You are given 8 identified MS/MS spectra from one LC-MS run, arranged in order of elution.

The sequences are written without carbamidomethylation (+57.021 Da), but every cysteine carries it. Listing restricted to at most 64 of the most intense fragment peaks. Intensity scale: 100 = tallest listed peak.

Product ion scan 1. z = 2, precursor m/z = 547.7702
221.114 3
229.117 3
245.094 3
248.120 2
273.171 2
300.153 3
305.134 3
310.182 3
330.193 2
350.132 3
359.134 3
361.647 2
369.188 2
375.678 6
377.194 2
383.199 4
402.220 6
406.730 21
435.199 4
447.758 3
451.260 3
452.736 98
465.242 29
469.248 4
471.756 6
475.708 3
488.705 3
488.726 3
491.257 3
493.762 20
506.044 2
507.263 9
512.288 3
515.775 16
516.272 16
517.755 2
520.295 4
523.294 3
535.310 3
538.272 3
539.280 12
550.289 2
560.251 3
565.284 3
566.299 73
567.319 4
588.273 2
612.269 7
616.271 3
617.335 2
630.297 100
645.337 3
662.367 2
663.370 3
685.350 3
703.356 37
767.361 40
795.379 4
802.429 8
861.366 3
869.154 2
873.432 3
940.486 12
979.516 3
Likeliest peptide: DLVHPM[+15.9949]NPR (confidence 98%)
PTMs: oxidation on M6
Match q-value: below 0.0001
Protein's organism: Bos taurus
Marked peaks:
* 630.30 = y5
* 767.36 = y6
* 979.52 = y8
* 229.12 = b2
* 465.24 = b4
* 369.19 = y3-NH3
* 469.25 = y4-CH4SO
* 566.30 = y5-CH4SO
* 703.36 = y6-CH4SO
* 802.43 = y7-CH4SO
* 645.34 = b6-CH4SO
* 515.78 = precursor-CH4SO++
* 516.27 = precursor-CH4SO++ 13C

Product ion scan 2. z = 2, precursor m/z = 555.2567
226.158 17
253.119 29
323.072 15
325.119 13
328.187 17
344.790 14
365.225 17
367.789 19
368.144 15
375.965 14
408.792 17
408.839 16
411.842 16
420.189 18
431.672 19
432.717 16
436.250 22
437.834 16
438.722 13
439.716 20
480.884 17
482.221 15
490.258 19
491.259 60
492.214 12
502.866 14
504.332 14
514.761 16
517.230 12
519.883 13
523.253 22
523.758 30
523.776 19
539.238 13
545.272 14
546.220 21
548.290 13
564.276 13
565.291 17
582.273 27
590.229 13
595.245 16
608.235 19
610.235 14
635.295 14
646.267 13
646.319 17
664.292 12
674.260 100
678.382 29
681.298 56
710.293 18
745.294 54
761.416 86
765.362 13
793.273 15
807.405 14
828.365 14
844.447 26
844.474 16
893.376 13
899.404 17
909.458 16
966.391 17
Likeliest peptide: HM[+15.9949]M[+15.9949]LEAFAK (confidence 99%)
PTMs: oxidation on M2 and oxidation on M3
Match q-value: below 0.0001
Protein's organism: Bos taurus
Marked peaks:
* 365.23 = y3
* 436.25 = y4
* 565.29 = y5
* 678.38 = y6
* 674.26 = b5
* 745.29 = b6
* 761.42 = y7-CH4SO
* 807.41 = y7-H2O
* 681.30 = b6-CH4SO
* 828.37 = b7-CH4SO
* 899.40 = b8-CH4SO
* 646.27 = a5
* 523.25 = precursor-CH4SO++

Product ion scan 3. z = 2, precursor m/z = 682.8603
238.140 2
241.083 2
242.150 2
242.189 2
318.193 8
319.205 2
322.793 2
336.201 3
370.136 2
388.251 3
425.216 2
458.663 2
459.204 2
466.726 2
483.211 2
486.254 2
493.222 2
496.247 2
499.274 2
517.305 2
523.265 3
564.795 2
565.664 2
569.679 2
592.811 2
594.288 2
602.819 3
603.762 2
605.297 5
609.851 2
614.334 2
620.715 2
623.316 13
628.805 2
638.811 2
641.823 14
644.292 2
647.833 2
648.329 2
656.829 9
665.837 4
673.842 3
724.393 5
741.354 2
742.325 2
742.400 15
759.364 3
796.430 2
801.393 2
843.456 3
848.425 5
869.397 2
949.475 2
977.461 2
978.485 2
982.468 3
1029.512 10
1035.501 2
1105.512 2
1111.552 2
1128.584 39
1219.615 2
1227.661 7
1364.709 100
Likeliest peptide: HVVGETPQEQLK (confidence 99%)
PTMs: none
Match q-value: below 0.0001
Protein's organism: Bos taurus
Marked peaks:
* 388.25 = y3
* 517.31 = y4
* 742.40 = y6
* 843.46 = y7
* 1029.51 = y9
* 1128.58 = y10
* 564.80 = y10++
* 1227.66 = y11
* 614.33 = y11++
* 336.20 = b3
* 623.32 = b6
* 848.43 = b8
* 977.46 = b9
* 1105.51 = b10
* 724.39 = y6-H2O
* 1111.55 = y10-NH3
* 318.19 = b3-H2O
* 605.30 = b6-H2O
* 949.48 = a9
* 673.84 = precursor-H2O++
* 1364.71 = precursor

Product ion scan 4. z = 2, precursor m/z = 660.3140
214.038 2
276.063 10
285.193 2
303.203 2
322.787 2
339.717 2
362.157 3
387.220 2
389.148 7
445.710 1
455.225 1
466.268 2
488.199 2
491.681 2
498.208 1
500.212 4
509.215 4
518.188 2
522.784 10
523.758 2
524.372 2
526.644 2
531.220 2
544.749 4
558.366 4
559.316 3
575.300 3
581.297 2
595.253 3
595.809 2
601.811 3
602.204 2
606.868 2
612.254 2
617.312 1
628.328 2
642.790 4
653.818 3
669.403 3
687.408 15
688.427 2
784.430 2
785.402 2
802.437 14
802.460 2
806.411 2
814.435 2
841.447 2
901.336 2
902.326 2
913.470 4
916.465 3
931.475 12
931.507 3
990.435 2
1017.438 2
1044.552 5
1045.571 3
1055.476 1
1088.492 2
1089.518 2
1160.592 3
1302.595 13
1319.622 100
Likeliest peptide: CDLEDERVVGK (confidence 99%)
PTMs: only the fixed ones
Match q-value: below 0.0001
Marked peaks:
* 303.20 = y3
* 558.37 = y5
* 687.41 = y6
* 802.44 = y7
* 931.48 = y8
* 1044.55 = y9
* 522.78 = y9++
* 276.06 = b2
* 389.15 = b3
* 518.19 = b4
* 509.22 = b8++
* 669.40 = y6-H2O
* 784.43 = y7-H2O
* 785.40 = y7-NH3
* 913.47 = y8-H2O
* 901.34 = b7-NH3
* 500.21 = b8-H2O++
* 1319.62 = precursor

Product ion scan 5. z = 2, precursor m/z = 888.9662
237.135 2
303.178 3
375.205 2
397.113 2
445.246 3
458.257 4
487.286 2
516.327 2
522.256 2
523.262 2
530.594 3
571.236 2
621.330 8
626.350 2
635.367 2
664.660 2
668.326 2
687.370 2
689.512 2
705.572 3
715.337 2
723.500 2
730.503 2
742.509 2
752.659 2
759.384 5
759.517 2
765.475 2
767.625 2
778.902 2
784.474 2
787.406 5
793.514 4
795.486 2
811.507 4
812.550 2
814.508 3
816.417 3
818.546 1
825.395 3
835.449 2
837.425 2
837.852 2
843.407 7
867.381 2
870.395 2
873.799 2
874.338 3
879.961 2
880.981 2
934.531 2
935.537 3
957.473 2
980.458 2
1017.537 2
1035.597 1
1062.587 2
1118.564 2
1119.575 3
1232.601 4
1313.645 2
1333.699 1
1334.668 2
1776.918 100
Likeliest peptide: VHLGDVISIQPCPDVK (confidence 90%)
PTMs: only the fixed ones
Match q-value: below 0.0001
Protein's organism: Bos taurus
Marked peaks:
* 458.26 = y4
* 715.34 = y6
* 843.41 = y7
* 522.26 = y9++
* 237.14 = b2
* 621.33 = b6
* 934.53 = b9
* 1062.59 = b10
* 825.40 = y7-H2O
* 879.96 = precursor-H2O++
* 1776.92 = precursor

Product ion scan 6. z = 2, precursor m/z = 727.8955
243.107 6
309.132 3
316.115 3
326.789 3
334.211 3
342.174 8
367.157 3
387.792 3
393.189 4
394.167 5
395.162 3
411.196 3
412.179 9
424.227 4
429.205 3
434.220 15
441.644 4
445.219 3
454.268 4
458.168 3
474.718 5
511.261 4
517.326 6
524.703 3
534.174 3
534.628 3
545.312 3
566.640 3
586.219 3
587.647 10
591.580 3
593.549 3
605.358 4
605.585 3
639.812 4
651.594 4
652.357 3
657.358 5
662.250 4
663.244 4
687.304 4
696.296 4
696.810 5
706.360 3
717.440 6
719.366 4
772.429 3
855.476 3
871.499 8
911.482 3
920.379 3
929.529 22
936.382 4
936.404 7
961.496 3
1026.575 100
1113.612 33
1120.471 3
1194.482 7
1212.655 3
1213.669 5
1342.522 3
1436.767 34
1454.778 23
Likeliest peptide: QNVSPPDLSGLSLK (confidence 90%)
PTMs: none
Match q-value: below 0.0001
Protein's organism: Bos taurus
Marked peaks:
* 517.33 = y5
* 717.44 = y7
* 929.53 = y9
* 1026.58 = y10
* 1113.61 = y11
* 1212.66 = y12
* 243.11 = b2
* 342.17 = b3
* 429.21 = b4
* 411.20 = b4-H2O
* 412.18 = b4-NH3
* 719.37 = precursor-NH3++
* 1454.78 = precursor
* 1213.67 = y12 13C

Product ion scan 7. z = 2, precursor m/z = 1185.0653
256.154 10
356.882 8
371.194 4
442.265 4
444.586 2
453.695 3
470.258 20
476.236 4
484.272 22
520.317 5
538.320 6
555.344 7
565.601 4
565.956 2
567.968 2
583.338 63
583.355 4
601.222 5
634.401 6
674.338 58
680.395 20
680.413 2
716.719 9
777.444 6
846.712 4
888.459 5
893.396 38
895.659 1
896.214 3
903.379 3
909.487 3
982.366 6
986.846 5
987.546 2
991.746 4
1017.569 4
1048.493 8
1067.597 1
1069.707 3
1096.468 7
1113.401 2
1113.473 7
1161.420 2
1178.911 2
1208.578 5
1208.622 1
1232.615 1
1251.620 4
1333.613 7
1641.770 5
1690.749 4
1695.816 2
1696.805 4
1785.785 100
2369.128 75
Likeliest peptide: AIVDALPPPCESACTIPTDVDK (confidence 90%)
PTMs: only the fixed ones
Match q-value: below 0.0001
Protein's organism: Bos taurus
Marked peaks:
* 476.24 = y4
* 674.34 = y6
* 888.46 = y8
* 1048.49 = y9
* 470.26 = b5
* 583.34 = b6
* 680.40 = b7
* 777.44 = b8
* 1695.82 = b16
* 1232.62 = b12-H2O
* 442.27 = a5
* 555.34 = a6
* 2369.13 = precursor
* 1696.81 = b16 13C

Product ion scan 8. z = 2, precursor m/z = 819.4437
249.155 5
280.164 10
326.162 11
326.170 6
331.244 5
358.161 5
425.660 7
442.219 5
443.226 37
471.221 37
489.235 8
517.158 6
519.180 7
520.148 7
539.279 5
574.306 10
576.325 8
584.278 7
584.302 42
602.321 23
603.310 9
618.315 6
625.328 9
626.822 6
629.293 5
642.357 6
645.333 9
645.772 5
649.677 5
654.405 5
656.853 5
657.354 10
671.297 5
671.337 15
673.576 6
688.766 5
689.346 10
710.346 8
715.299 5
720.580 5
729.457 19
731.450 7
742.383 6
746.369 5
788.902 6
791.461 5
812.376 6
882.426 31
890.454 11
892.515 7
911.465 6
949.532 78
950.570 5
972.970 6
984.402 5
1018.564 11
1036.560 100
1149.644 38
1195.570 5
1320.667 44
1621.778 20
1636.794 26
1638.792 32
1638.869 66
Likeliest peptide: EPVYLSGYGVELAIK (confidence 90%)
PTMs: none
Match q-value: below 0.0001
Protein's organism: Bos taurus
Marked peaks:
* 729.46 = y7
* 892.52 = y8
* 949.53 = y9
* 1036.56 = y10
* 1149.64 = y11
* 656.85 = y12++
* 326.17 = b3
* 489.24 = b4
* 602.32 = b5
* 689.35 = b6
* 746.37 = b7
* 1018.56 = y10-H2O
* 471.22 = b4-H2O
* 584.30 = b5-H2O
* 671.34 = b6-H2O

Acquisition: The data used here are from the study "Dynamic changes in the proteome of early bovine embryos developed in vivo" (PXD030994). Sample from Bos taurus. Embryo pools lysed, reduced, alkylated and Trypsin/LysC digested with PreOmics iST kit; one embryo-equivalent (~300 ng) on Aurora C18 nanoLC column, 120 min gradient, timsTOF Pro DDA-PASEF; spectral counting quantification. Recorded for this sample: strain: Holstein (donor dams); material: pooled embryos; setting: developed in vivo; time: 8-12 cell stage. Digestion enzyme: trypsin. Mass spectrometer used: timsTOF Pro.